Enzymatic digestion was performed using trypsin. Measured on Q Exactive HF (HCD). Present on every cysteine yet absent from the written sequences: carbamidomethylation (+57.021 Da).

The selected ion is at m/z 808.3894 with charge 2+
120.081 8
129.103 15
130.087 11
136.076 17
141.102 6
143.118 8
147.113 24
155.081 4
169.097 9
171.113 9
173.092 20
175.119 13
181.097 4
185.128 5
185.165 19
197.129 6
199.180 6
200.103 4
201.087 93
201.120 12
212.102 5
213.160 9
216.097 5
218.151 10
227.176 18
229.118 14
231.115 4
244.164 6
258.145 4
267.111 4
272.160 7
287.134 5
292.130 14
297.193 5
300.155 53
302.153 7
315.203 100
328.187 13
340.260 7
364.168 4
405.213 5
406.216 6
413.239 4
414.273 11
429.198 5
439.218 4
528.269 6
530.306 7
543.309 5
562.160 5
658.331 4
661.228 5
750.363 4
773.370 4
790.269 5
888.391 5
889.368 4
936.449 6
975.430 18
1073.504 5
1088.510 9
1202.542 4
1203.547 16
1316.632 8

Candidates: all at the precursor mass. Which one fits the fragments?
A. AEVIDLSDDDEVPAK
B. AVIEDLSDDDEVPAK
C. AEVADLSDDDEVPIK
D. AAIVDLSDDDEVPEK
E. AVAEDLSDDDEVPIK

AEVIDLSDDDEVPAK, choice A. The b and y ions that match come to 16 for A, 14 for B, 4 for C, 1 for D and 2 for E.

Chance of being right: 99%
Interpreted peaks: y1 = 147.113 | y2 = 218.151 | y3 = 315.203 | y4 = 414.273 | y5 = 543.309 | y6 = 658.331 | y7 = 773.370 | y8 = 888.391 | y9 = 975.430 | y10 = 1088.510 | y11 = 1203.547 | y12 = 1316.632 | b2 = 201.087 | b3 = 300.155 | b4 = 413.239 | b5 = 528.269 | y1-H2O = 129.103 | y1-NH3 = 130.087 | y2-NH3 = 201.120 | y3-H2O = 297.193 | a2 = 173.092 | a3 = 272.160 | int PA-CO = 141.102 | int PA = 169.097 | int VI-CO = 185.165 | int VP = 197.129 | int VI = 213.160 | int EV = 229.118 | int VID = 328.187